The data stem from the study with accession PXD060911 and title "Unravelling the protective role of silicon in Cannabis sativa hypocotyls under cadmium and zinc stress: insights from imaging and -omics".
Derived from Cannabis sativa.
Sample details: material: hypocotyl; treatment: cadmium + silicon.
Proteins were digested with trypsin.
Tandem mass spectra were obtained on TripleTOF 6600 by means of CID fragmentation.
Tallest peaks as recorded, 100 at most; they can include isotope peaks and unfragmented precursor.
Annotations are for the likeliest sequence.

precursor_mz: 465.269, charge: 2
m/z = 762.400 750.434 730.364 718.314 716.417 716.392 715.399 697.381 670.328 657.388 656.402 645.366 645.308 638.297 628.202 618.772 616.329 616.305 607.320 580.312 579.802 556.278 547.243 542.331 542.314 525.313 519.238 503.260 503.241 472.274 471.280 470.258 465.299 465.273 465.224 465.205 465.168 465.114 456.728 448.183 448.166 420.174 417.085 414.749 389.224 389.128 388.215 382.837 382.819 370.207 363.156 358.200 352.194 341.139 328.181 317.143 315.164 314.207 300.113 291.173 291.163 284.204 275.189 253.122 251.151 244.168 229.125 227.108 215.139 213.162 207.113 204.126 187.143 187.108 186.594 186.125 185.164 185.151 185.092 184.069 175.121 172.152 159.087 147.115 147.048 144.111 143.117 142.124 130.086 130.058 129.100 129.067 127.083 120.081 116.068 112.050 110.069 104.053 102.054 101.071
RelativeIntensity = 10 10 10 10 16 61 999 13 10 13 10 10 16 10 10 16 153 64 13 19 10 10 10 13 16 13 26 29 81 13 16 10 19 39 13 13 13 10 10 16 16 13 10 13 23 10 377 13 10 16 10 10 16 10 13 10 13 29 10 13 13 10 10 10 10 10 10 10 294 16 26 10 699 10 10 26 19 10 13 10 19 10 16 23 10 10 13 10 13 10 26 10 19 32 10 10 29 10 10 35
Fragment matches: y7 at 715.399 | a2 at 187.143 | y4 at 388.215 | b2 at 215.139 | y6 at 616.329 | y5 at 503.241 | b3 at 314.207 | y1-H2O at 129.100 | y2-H2O at 186.125 | y1 at 147.115 | y4-H2O at 370.207 | b5 at 542.314 | y1-NH3 at 130.086 | internal PS at 185.092 | y3 at 291.163 | y8(2+) at 414.749 | y7-H2O at 697.381 | y2-NH3 at 187.108 | y7(2+) at 358.200
Plausible peptides:
1. TIVLDPSGK	0.99
PTMs: none
Theoretical neutral mass: 928.5229 Da
Intensity explained: 70%
Bonds covered: 7 of 8
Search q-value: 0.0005